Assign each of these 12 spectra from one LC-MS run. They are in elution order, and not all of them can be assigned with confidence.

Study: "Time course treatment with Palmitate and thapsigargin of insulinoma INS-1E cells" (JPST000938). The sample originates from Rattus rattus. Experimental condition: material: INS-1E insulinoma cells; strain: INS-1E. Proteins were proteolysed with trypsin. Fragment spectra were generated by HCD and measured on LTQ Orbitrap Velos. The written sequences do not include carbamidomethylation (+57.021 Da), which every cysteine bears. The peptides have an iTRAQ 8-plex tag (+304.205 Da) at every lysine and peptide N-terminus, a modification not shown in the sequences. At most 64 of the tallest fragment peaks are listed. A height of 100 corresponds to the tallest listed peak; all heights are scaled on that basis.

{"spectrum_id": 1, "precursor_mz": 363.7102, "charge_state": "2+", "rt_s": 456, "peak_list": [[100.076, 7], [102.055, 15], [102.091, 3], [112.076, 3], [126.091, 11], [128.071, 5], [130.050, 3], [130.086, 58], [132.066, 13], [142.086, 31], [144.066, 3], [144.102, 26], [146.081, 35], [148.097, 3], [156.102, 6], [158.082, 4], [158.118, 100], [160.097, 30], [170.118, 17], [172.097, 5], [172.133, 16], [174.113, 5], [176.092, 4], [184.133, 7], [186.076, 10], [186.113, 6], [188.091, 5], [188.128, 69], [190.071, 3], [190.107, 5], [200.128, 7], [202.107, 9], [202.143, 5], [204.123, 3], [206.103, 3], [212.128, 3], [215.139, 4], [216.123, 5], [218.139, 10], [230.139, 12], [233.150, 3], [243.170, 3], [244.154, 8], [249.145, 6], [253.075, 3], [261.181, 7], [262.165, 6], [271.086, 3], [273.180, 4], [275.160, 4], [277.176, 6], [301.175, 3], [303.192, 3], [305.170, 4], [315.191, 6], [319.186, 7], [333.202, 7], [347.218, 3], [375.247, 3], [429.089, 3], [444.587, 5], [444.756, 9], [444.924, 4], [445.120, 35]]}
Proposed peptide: no reliable match
Observed mass: 725.406 Da

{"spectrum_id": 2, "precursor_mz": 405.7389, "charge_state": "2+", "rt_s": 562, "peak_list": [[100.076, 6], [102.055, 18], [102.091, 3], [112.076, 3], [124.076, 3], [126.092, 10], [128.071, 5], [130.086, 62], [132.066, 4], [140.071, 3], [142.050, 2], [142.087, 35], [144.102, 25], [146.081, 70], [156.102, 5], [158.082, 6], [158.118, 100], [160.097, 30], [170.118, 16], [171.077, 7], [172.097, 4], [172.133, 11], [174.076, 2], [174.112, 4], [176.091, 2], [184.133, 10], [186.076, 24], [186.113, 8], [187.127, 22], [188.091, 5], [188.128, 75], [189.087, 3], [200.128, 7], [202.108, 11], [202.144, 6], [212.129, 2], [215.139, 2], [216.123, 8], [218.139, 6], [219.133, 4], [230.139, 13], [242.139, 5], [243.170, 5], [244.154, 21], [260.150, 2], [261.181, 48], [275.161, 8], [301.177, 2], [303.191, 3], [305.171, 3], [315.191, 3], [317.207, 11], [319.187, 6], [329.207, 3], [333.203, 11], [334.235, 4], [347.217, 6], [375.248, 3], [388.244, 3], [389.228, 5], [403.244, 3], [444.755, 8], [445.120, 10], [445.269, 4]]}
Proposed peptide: unidentified
Observed mass: 809.463 Da

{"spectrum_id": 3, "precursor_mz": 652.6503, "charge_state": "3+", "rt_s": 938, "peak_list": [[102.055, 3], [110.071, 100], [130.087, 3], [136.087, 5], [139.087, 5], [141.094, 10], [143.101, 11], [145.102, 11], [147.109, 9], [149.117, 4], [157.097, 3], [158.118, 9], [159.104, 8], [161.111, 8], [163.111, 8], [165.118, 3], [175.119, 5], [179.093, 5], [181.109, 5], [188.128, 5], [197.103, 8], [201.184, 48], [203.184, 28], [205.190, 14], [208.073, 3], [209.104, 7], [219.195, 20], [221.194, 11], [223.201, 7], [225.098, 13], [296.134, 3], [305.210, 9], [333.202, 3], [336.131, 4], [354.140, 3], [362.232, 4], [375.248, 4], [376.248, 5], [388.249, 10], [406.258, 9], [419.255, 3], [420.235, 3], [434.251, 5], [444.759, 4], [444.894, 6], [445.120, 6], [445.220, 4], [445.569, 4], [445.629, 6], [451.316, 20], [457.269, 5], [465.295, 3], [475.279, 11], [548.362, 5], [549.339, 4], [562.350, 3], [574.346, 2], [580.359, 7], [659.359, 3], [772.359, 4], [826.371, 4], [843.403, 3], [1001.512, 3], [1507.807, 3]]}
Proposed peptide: no confident match
Observed mass: 1954.929 Da

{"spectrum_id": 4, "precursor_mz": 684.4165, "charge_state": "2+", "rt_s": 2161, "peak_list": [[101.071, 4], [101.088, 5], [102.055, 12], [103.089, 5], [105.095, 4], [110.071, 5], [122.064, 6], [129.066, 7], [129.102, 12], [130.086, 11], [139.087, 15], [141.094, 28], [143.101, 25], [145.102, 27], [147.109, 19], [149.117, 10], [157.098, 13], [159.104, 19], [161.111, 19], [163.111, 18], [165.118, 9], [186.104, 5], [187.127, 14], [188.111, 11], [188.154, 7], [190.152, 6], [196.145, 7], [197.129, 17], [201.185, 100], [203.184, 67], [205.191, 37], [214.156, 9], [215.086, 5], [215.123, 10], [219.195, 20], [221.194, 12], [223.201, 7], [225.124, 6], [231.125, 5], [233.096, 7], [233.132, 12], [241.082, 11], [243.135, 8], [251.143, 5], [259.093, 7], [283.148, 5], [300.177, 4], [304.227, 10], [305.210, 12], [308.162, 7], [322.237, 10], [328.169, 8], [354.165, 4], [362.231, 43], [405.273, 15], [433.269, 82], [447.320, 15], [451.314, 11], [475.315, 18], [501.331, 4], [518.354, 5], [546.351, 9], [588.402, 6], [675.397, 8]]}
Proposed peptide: no peptide assigned
Observed mass: 1366.818 Da

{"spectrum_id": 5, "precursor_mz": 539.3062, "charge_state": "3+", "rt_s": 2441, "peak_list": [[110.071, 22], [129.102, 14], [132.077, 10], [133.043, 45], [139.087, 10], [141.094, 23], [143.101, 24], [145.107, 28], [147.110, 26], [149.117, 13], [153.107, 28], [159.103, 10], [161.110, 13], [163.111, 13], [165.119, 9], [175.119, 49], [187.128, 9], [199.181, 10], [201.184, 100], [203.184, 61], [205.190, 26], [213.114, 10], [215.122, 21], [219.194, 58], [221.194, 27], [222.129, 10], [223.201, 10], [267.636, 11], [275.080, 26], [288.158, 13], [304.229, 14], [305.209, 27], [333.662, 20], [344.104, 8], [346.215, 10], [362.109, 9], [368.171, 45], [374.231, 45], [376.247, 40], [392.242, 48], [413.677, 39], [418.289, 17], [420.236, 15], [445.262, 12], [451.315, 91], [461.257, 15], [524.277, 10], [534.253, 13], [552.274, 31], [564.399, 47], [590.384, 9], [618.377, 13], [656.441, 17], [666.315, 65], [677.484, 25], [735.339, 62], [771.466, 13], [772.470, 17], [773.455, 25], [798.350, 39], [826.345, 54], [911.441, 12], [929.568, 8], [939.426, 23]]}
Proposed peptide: SCNCLLLK, probability 0.98
Observed mass: 1614.897 Da | Order taken from the database: none
Assignments:
133.043 → imm. C(cam)
305.209 → tag ion
392.242 → b1
451.315 → y1
524.277 → a2
552.274 → b2
564.399 → y2
666.315 → b3
677.484 → y3
798.350 → a4
826.345 → b4
911.441 → a5
939.426 → b5

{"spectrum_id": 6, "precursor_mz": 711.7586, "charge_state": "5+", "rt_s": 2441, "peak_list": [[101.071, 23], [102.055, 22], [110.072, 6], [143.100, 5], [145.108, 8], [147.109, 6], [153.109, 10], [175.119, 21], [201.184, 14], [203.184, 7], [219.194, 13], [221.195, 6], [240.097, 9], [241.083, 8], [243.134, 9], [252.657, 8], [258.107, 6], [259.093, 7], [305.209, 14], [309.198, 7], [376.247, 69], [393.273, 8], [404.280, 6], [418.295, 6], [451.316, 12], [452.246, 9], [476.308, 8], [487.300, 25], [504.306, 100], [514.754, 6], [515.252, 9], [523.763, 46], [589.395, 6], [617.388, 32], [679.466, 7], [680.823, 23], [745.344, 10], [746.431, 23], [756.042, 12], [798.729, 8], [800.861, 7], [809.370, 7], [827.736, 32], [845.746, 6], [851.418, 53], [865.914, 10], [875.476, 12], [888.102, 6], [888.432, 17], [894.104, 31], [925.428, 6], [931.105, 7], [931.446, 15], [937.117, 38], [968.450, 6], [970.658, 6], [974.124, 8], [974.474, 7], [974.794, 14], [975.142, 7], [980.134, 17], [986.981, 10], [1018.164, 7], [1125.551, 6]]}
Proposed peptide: AQLEEQASQHRLELQEAQDQCRDAQLR, probability 0.99
Observed mass: 3553.757 Da | Order taken from the database: S8-R11, L12-E13, A17-D19, Q20-D23, A24-L26
Assignments:
101.071 → imm. Q
102.055 → imm. E
110.072 → imm. H
175.119 → y1
240.097 → int EQ-H2O
241.083 → int EE-H2O
243.134 → int LE
258.107 → int EQ
259.093 → int EE
305.209 → tag ion
376.247 → b1
476.308 → a2
487.300 → y4
504.306 → b2
514.754 → y8-H2O^2
515.252 → y8-NH3^2
523.763 → y8^2
589.395 → a3
617.388 → b3
680.823 → y11^2
745.344 → y12^2
746.431 → b4
800.861 → y13-NH3^2
809.370 → y13^2
827.736 → y20^3
851.418 → y21^3
865.914 → y14^2
875.476 → b5
894.104 → y22^3
937.117 → y23^3
980.134 → y24^3
986.981 → y16^2

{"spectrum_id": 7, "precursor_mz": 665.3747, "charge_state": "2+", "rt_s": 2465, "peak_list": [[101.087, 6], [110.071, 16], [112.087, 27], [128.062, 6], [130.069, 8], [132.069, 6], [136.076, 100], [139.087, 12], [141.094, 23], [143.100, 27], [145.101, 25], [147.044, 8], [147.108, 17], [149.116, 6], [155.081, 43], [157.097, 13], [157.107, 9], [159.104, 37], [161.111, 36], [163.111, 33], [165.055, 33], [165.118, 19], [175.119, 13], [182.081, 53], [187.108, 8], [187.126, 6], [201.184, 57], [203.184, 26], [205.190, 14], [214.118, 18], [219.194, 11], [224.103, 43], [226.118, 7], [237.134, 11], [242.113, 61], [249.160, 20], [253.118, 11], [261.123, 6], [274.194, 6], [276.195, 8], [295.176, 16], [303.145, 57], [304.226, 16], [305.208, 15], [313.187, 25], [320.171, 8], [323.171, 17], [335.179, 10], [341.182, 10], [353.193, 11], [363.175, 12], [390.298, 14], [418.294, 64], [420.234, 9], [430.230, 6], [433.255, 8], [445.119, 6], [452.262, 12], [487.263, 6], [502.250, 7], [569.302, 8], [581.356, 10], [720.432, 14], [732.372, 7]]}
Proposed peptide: no confident match
Observed mass: 1328.735 Da

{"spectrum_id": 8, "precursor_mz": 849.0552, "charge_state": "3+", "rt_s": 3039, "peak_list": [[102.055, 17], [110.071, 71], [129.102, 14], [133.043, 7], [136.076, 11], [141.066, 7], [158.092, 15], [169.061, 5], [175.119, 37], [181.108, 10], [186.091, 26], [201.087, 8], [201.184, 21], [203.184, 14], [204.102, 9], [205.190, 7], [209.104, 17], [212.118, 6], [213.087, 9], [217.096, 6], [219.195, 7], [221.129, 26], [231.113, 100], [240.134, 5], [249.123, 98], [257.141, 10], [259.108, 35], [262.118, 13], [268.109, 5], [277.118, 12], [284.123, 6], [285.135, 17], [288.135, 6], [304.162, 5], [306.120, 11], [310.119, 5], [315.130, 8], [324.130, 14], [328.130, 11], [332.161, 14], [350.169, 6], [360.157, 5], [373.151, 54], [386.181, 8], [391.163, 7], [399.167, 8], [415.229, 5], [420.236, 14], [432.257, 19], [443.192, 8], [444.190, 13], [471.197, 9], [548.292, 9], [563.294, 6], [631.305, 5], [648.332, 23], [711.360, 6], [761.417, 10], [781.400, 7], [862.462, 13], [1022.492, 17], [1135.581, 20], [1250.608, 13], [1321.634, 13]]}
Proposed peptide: no reliable match
Observed mass: 2544.144 Da

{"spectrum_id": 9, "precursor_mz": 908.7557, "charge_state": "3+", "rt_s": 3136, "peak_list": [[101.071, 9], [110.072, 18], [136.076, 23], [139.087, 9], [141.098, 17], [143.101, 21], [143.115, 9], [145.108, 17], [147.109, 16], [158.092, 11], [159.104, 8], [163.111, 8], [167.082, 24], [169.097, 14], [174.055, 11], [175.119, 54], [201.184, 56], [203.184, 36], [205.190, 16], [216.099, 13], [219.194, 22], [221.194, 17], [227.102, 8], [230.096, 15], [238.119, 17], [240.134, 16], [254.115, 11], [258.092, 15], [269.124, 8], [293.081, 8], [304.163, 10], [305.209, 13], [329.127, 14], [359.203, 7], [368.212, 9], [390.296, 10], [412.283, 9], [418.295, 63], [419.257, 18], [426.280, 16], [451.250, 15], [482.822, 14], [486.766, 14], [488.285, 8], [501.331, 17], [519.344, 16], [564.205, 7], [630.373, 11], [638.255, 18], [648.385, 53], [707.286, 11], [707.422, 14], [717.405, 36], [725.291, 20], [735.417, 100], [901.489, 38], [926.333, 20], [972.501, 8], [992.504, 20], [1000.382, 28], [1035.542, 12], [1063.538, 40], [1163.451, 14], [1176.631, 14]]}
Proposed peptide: unidentified
Observed mass: 2723.245 Da

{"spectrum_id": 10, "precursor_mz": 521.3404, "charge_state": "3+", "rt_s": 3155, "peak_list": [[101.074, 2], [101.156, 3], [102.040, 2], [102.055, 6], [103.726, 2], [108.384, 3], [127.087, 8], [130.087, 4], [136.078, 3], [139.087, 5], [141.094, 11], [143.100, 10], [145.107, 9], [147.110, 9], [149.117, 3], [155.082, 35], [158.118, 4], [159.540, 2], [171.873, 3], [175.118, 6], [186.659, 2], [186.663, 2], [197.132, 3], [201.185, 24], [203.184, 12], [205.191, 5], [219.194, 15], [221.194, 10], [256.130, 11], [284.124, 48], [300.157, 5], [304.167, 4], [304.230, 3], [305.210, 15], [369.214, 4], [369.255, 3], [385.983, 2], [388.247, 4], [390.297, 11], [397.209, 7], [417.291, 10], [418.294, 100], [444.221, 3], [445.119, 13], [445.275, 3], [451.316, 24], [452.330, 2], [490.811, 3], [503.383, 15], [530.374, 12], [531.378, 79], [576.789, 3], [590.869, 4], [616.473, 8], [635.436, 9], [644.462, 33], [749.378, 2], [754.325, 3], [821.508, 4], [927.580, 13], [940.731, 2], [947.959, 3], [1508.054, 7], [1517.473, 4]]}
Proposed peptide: no reliable match
Observed mass: 1560.999 Da

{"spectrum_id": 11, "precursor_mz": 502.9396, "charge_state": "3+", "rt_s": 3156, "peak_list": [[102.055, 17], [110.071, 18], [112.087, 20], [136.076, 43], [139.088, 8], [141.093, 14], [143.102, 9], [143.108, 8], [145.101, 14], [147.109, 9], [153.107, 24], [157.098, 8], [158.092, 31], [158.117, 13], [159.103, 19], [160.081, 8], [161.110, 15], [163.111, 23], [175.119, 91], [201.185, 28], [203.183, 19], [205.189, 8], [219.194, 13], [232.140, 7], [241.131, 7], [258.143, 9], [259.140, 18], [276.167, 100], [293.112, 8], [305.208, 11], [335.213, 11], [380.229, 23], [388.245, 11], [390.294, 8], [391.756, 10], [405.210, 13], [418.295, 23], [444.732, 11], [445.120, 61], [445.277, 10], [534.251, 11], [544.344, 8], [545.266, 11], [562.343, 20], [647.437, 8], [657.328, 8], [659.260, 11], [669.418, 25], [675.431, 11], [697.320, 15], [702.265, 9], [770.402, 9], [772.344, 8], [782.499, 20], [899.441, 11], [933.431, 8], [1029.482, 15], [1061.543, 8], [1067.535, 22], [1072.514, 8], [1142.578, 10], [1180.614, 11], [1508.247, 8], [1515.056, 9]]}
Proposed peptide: unidentified
Observed mass: 1505.797 Da

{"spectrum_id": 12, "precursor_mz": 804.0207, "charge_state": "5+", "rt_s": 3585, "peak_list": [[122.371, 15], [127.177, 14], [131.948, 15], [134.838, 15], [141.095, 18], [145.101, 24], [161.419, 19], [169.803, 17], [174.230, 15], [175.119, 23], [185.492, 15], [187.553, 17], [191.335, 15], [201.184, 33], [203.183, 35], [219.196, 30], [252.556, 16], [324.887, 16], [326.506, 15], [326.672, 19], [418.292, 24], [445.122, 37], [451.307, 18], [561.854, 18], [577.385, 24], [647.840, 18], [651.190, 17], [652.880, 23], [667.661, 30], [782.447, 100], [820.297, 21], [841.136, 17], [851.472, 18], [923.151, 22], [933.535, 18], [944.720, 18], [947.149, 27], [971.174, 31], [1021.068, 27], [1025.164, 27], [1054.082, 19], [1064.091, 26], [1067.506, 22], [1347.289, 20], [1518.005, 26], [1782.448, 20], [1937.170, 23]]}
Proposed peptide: no peptide assigned
Observed mass: 4015.067 Da